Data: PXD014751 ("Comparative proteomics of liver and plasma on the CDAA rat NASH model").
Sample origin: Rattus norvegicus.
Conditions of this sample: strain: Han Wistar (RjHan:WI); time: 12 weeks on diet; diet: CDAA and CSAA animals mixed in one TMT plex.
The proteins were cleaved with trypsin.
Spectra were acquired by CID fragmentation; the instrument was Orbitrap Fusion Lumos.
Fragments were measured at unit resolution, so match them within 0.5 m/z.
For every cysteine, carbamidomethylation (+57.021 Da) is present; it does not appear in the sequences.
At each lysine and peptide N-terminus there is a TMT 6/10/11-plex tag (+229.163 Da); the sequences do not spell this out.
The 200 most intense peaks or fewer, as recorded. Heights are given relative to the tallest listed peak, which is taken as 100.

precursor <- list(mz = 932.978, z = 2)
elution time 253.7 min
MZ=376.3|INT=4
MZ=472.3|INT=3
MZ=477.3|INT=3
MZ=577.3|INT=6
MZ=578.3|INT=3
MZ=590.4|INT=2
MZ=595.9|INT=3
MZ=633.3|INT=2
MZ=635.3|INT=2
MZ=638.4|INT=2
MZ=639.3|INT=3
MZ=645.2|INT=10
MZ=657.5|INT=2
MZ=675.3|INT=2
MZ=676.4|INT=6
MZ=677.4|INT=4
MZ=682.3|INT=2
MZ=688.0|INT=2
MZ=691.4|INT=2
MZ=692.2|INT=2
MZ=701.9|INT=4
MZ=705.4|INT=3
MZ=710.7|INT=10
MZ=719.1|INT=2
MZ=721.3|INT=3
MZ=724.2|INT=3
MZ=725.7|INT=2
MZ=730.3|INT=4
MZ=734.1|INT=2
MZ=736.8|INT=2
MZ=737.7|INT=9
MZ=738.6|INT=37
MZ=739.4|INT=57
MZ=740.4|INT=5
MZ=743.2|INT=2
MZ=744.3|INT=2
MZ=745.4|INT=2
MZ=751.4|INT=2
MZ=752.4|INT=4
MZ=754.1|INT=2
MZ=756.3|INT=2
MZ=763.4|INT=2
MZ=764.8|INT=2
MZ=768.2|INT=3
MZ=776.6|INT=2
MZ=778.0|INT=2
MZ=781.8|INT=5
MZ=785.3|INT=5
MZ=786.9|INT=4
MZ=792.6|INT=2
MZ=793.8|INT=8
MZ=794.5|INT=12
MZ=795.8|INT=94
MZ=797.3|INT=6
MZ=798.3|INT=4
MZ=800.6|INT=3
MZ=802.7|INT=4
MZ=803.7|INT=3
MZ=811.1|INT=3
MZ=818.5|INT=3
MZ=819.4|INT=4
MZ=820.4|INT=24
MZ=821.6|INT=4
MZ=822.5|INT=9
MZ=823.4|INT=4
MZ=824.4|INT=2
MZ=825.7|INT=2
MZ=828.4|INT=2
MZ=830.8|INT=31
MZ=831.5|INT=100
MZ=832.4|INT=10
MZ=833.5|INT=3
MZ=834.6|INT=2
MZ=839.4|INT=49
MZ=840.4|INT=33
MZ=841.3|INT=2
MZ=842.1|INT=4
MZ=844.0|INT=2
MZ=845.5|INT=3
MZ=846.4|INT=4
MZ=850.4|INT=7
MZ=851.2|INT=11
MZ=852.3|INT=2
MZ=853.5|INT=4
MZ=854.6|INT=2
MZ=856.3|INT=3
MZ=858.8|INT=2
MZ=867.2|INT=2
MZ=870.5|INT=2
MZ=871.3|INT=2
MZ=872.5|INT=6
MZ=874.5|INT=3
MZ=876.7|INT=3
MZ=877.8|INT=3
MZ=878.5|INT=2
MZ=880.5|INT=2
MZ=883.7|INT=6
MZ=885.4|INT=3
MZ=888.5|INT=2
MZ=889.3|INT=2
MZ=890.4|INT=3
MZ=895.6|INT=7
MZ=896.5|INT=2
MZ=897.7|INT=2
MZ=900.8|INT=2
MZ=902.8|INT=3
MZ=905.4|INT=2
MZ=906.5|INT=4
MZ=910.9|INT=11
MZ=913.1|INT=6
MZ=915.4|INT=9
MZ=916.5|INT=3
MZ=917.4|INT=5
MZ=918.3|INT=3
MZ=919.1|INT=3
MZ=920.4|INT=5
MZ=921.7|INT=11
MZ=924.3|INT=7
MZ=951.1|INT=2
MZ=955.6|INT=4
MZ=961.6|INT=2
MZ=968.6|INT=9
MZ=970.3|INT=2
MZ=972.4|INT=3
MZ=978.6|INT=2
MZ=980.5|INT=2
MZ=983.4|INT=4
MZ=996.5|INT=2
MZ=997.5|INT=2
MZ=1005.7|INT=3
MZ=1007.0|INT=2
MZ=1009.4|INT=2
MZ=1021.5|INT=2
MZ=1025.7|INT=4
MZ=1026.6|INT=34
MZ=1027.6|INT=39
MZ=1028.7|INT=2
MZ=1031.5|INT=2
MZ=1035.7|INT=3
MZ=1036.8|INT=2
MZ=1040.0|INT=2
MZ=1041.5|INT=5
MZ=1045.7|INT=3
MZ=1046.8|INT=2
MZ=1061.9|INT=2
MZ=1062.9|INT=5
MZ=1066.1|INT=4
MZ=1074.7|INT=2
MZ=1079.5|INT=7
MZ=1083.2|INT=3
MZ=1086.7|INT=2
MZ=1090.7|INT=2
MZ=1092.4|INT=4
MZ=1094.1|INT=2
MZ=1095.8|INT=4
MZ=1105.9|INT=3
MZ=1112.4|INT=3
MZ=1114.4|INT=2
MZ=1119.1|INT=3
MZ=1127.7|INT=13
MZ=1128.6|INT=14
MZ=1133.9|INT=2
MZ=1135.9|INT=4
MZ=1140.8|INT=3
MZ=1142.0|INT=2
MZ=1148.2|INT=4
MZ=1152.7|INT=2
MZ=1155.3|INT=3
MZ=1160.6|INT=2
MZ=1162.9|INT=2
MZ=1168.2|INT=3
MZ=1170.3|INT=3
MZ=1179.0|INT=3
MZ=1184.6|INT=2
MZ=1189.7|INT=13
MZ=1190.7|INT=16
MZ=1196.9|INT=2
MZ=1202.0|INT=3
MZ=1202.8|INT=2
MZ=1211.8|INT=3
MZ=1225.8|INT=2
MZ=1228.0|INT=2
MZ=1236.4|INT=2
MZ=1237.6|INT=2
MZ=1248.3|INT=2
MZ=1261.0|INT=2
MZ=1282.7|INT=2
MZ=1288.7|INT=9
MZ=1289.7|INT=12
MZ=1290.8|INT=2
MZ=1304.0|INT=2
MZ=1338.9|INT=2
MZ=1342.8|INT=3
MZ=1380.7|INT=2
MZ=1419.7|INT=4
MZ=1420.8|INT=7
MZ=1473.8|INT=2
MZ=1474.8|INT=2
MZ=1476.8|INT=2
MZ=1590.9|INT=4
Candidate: MYDVTPPGVVMGLAW, 99%
Calculated mass: 1863.9466 Da | Share of listed intensity explained: 17% | Bonds covered: 6 of 14 | Protein: Lon protease homolog, mitochondrial (Lonp1, Q924S5) | Residues: 746-760 | Protein's organism: Rattus norvegicus | Residues the ladder does not order: M1-D3, P6-V9, G12-W15
Explained peaks:
- b5, 839.4
- b4, 738.6
- y10, 1026.6
- b5 13C, 840.4
- y11, 1127.7
- b9, 1189.7
- b10, 1288.7
- y6, 676.4
- y5, 577.3
- b11, 1419.7
- b3, 639.3